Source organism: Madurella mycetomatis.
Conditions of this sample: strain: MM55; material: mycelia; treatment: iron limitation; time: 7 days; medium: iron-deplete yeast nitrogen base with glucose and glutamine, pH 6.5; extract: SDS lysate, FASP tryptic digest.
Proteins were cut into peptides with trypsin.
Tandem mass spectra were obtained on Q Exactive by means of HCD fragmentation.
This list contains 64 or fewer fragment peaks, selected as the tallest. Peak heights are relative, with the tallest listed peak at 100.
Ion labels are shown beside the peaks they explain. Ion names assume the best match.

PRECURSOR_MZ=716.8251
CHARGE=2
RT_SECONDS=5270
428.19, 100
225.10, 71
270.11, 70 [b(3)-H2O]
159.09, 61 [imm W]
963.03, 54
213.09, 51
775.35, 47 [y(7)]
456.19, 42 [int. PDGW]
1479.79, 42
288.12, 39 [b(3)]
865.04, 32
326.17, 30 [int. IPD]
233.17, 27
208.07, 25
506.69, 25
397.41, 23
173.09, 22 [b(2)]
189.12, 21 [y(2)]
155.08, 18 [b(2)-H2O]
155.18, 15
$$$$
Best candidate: ATDAEGIPDGWMGL
Certainty: 90%
PTMs: none
Chemical formula: C62H93N15O22S
Theoretical neutral mass: 1431.6340 Da
Error: +1.1 ppm
Explained intensity: 43%
Cleavages seen: 4 of 13
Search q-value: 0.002
Neutral mass: 1431.636 Da
Order taken from the database: A1-T2, A4-I7, P8-M12, G13-L14